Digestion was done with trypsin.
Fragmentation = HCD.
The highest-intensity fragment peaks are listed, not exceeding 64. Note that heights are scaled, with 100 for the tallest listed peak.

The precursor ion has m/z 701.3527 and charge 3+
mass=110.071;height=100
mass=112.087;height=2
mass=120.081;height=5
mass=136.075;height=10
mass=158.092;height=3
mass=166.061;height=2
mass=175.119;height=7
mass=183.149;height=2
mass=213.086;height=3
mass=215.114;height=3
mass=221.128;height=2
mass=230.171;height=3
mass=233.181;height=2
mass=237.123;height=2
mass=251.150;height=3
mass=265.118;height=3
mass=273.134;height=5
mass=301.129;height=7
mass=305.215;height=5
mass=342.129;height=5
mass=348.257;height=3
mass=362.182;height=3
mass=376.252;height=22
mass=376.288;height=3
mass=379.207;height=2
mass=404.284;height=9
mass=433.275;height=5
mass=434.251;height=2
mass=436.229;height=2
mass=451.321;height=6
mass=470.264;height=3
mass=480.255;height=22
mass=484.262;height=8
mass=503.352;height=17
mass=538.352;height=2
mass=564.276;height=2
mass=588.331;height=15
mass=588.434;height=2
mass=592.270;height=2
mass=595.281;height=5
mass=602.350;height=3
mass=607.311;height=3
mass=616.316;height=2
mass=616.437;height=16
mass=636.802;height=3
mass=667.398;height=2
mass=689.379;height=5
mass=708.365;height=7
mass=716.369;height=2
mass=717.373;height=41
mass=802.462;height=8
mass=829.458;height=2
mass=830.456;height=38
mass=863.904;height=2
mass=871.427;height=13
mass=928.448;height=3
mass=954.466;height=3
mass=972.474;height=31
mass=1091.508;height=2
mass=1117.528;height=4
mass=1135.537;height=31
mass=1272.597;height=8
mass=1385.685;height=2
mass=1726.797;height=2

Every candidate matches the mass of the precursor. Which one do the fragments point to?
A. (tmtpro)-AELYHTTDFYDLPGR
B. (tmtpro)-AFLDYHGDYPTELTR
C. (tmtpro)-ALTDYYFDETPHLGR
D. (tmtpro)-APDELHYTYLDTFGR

Option D. Matched b and y fragment ions: 4 for A, 4 for B, 4 for C and 19 for D.

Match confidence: firm, 99%
Assigned peaks:
110.07 immonium H
112.09 immonium R-NH3
120.08 immonium F
136.08 immonium Y
158.09 y1-NH3
175.12 y1
213.09 int. PD
215.11 y2-NH3
237.12 int. YT-CO
251.15 int. LH
265.12 int. YT
273.13 int. HY-CO
301.13 int. HY
305.22 intact tag
342.13 int. PDE
348.26 a1
362.18 y3-NH3
376.25 b1
379.21 y3
480.26 y4
484.26 b6++
588.33 b3
592.27 int. PDELH
595.28 y5
607.31 b8-H2O++
616.32 b8++
636.80 y10++
689.38 a4
708.37 y6
717.37 b4
802.46 a5
830.46 b5
863.90 y14++
871.43 y7
954.47 y8-H2O
972.47 y8
1117.53 y9-H2O
1135.54 y9
1272.60 y10
1385.69 y11
1726.80 y14